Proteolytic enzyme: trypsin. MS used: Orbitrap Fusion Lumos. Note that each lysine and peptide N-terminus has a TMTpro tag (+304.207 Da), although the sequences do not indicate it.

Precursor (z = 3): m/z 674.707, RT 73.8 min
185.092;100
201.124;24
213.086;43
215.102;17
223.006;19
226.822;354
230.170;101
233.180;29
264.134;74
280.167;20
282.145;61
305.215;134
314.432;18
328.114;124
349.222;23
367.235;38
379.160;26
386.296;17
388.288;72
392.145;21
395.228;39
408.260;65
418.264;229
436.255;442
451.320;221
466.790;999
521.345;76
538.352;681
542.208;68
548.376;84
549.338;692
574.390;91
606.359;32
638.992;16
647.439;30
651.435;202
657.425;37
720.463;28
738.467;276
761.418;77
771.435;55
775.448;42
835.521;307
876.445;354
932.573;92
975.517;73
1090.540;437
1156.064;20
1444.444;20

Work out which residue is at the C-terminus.
The residue is lysine (K).

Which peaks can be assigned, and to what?
185.09 internal-PS; 201.12 internal-SI; 213.09 internal-PD; 215.10 internal-DV; 264.13 internal-PPS-H2O; 282.15 internal-PPS; 305.22 whole tag; 328.11 internal-PDD; 395.23 internal-PPSI; 408.26 a1; 418.26 y5 2+; 436.26 b1; 451.32 y1; 466.79 y6 2+; 521.35 a2; 538.35 y2; 542.21 internal-PDDVD; 549.34 b2; 651.44 y3; 720.46 y4-H2O; 738.47 y4; 761.42 b4; 835.52 y5; 876.45 b5; 932.57 y6; 975.52 b6; 1090.54 b7

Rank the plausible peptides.
MLPDDVDPPSISK
ID confidence: secure, 99%
Alternatives: none close

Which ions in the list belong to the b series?
b1, b2, b4, b5, b6 and b7.

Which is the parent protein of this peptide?
Acriflavin resistance protein (acrD, Q6MP63), residues 118 to 130.

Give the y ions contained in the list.
y1, y2, y3, y4, y5 and y6.

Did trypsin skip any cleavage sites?
None were missed.